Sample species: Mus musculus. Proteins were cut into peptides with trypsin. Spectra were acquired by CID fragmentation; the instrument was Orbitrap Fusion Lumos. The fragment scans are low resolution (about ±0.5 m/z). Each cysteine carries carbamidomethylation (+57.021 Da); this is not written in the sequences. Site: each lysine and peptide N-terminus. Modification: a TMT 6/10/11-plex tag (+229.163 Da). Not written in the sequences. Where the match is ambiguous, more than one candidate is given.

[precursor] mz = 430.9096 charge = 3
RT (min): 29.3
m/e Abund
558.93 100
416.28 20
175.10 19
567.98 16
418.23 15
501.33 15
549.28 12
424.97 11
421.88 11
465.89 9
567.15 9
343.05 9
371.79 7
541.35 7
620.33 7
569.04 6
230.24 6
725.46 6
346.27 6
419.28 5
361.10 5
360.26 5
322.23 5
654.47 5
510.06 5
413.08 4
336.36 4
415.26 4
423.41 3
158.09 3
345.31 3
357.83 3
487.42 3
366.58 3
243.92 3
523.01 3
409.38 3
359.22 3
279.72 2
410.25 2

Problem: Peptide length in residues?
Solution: The peptide has 10 residues.

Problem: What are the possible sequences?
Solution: RTALAMGADR
Estimated probability: 99%

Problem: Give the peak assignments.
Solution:
158.09 → y1-NH3
175.10 → y1
279.72 → b3++
371.79 → b5++
418.23 → y4
419.28 → y4 13C
424.97 → precursor-H2O+++
465.89 → b7++
487.42 → b2
501.33 → b8++
541.35 → b3-NH3
549.28 → y5
558.93 → b9++
620.33 → y6
654.47 → b4-NH3
725.46 → b5-NH3